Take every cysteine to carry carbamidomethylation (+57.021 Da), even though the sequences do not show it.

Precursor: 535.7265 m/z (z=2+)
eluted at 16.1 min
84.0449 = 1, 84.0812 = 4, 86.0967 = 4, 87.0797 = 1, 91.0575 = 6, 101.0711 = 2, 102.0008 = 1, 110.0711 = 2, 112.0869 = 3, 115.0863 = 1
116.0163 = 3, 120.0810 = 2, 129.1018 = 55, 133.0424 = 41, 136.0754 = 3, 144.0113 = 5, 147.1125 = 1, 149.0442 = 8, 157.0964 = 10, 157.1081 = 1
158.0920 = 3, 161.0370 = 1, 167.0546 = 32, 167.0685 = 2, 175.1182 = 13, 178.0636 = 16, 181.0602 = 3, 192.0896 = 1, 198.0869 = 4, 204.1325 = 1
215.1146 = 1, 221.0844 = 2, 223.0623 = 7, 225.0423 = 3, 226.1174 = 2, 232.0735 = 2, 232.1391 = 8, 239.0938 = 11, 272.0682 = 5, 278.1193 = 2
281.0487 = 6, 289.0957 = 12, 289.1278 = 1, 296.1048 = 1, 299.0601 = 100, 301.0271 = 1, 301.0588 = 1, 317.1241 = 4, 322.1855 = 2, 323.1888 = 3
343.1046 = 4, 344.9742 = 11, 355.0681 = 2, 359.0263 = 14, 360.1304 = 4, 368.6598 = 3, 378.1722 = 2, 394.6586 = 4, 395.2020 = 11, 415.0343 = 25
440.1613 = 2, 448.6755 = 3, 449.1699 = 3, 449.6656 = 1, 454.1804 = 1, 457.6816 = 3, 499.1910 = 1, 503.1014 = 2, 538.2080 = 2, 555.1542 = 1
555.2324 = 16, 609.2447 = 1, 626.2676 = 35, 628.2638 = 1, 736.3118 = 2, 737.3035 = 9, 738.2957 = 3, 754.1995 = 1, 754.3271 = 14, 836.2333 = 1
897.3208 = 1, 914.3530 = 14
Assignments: y1 +R = 175.1182; y2 +G = 232.1391; y3 +Y = 395.2020; y4 +C = 555.2324; y4++ = 278.1193; y5 +A = 626.2676; y6 +Q = 754.3271; y7 +C = 914.3530; y7++ = 457.6816; b2 +GV = 157.0964; b3 +C = 317.1241; y1-H2O = 157.1081; y1-NH3 = 158.0920; y2-NH3 = 215.1146; y3-NH3 = 378.1722; y4-NH3 = 538.2080; y5-NH3 = 609.2447; y6-NH3 = 737.3035; y7-NH3 = 897.3208; y7-NH3++ = 449.1699; b5-NH3 = 499.1910; a2 = 129.1018; a3 = 289.1278; internal CQA = 360.1304; imm Q-NH3 = 84.0449; imm Q = 101.0711; imm R-NH3 = 112.0869; imm C(cam) = 133.0424; imm Y = 136.0754
ID: GVCQACYGR, 0.99
Modifications: only the fixed ones; Calculated mass: 1069.4433 Da; Precursor mass error: -4.6 ppm; Matched intensity: 44%; Bond coverage: 7 of 8

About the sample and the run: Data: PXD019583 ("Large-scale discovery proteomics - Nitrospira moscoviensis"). Sample origin: Nitrospira moscoviensis. Sample conditions: run type: fraction series; strain: M-1; genome: NZ_CP011801.1; material: cells; medium: NOB mineral salts medium with nitrite; setting: membrane bioreactor, steady state; extract: soluble protein fraction, high pH reversed-phase fractionated; fraction: high pH fraction 3. Proteins were cut into peptides with trypsin. The instrument was Q Exactive.